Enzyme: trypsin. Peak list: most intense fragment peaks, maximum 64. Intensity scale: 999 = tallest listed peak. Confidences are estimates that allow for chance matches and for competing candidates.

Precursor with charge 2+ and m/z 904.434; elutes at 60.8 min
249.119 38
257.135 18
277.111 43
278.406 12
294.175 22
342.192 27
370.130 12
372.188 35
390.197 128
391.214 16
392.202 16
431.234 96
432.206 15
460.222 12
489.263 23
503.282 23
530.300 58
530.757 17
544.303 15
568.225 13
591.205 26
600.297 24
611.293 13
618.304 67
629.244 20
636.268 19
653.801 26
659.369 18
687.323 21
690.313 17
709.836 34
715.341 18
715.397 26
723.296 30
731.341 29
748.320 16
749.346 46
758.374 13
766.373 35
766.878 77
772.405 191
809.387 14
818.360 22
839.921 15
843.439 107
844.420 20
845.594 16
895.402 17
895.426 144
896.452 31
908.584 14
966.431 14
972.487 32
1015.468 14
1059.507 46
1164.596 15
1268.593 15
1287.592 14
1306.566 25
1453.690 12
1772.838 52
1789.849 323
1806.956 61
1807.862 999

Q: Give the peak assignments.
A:
* 895.426 = parent-18^2
* 390.197 = b3
* 431.234 = y3
* 618.304 = b5
* 530.300 = y4
* 749.346 = b6
* 1059.507 = y10
* 277.111 = b2
* 249.119 = a2
* 372.188 = b3-18
* 766.373 = y14^2
* 709.836 = y13^2
* 972.487 = y9
* 731.341 = b6-18
* 600.297 = b5-18
* 489.263 = FLLD internal
* 503.282 = b4
* 294.175 = y2
* 818.360 = b7-18

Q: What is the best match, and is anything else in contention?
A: EFLLDMSDAGAQVHFK
ID confidence: very high
Could also be: none in contention

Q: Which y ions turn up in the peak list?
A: y2, y3, y4, y9, y10, y13 and y14.